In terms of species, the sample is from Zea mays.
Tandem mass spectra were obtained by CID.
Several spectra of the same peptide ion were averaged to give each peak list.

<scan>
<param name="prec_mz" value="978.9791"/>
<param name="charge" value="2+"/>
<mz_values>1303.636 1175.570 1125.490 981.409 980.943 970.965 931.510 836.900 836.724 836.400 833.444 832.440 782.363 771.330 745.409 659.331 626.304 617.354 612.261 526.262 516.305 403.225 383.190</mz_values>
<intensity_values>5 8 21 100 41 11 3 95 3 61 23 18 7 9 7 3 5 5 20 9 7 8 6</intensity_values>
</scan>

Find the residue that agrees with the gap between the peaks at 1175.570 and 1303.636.
Observed 128.066, residue mass 128.059, matched to glutamine (Q).

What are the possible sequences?
ADVPAAEQDEVSQTLLDR
Confidence: high, 99%

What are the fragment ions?
- 836.900: y15^2+i
- 836.400: y15^2
- 1125.490: b11
- 612.261: internal PAAEQD
- 832.440: y7
- 1175.570: y10
- 403.225: y3
- 782.363: b8
- 516.305: y4
- 745.409: y6
- 383.190: b4
- 617.354: y5
- 1303.636: y11
- 931.510: y8